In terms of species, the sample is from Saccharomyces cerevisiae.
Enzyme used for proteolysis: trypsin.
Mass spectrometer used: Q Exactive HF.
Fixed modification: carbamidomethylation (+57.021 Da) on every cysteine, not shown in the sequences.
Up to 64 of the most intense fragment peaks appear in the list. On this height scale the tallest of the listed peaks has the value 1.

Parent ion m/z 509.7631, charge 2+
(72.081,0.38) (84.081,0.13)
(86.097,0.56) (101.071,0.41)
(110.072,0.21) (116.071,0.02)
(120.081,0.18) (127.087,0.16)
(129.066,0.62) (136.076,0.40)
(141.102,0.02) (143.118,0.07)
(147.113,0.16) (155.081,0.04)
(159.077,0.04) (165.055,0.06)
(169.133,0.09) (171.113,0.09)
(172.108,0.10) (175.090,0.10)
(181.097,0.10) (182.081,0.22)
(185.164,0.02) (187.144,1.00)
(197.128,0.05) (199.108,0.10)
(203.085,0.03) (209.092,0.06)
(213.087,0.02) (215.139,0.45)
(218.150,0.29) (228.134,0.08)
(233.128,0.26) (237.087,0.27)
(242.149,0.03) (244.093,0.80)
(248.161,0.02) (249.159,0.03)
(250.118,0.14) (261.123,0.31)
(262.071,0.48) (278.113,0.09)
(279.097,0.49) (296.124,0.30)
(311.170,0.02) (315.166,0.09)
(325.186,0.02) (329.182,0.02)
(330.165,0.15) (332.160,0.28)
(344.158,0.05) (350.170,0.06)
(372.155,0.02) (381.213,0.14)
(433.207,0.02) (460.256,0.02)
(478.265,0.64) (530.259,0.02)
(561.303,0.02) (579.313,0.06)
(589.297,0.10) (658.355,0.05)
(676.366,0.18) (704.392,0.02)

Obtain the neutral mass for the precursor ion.
Mass (neutral) 1017.512 Da, computed as (m/z − 1.00728) × 2.

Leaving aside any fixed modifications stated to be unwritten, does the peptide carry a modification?
No.

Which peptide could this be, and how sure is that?
GADVPTPYAK (prob. 99%)

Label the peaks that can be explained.
| m/z | ion |
|---|---|
| 147.113 | y1 |
| 218.150 | y2 |
| 381.213 | y3 |
| 478.265 | y4 |
| 579.313 | y5 |
| 676.366 | y6 |
| 129.066 | b2 |
| 244.093 | b3 |
| 460.256 | y4-H2O |
| 561.303 | y5-H2O |
| 658.355 | y6-H2O |
| 101.071 | a2 |
| 332.160 | internal PYA |
| 433.207 | internal TPYA |
| 530.259 | internal PTPYA |
| 72.081 | imm. V |
| 84.081 | imm. K-NH3 |
| 136.076 | imm. Y |